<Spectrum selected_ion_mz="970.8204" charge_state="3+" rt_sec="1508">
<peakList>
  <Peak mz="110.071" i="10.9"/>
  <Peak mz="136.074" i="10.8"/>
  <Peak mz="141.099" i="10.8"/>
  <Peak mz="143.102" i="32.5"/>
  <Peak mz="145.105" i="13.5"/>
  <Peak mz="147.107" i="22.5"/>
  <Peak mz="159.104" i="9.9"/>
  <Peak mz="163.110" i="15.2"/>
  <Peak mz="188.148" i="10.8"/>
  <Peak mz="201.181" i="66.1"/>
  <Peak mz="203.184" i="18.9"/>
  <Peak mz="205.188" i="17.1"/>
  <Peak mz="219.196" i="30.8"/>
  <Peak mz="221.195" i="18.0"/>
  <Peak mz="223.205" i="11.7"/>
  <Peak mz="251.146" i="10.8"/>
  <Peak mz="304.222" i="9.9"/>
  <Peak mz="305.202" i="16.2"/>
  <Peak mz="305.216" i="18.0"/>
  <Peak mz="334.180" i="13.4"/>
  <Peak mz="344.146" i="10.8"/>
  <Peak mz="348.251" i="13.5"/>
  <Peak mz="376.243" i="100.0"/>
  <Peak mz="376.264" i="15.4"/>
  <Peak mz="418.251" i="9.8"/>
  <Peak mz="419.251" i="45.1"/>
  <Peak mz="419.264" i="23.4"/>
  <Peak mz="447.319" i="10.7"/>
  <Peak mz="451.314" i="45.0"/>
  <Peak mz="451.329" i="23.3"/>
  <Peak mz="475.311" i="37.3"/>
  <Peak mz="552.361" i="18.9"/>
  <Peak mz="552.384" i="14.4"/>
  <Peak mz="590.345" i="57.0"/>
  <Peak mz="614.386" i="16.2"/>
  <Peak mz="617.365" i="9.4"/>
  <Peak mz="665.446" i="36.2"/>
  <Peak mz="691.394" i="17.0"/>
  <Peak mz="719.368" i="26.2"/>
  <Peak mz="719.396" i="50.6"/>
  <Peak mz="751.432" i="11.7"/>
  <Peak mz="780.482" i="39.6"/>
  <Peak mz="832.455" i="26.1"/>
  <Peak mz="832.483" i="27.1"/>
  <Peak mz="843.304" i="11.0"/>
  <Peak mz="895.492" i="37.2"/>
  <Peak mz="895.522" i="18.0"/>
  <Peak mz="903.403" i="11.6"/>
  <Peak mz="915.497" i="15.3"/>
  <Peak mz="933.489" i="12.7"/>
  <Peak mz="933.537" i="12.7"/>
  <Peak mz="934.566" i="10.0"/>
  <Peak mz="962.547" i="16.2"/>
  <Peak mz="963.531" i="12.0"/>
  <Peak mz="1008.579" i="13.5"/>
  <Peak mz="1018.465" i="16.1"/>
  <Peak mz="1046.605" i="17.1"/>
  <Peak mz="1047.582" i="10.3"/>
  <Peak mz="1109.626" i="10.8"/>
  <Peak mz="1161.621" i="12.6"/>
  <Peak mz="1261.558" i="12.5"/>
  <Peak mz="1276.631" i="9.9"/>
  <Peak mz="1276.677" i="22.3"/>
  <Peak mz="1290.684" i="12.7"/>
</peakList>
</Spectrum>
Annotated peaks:
mz,ion
451.314,y1
614.386,y2
751.432,y3
962.547,y5
1290.684,y9
719.368,y10(2+)
419.251,b1
1018.465,b6
1261.558,b9
617.365,a3
110.071,immonium H
136.074,immonium Y
Likeliest peptide: [iTRAQ8plex]-NPEEEN[Deamidated]GGELVFGGVDPNHYK[iTRAQ8plex]
How sure: 80%
Other contenders: none of these - 20%

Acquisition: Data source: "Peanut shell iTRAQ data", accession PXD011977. The sample was taken from Arachis hypogaea. Experimental condition: run type: fraction series; material: shell; extract: high-pH reversed-phase peptide fraction; itraq channels: mixed treatment conditions. Proteins were cut into peptides with trypsin. Run on TripleTOF 5600.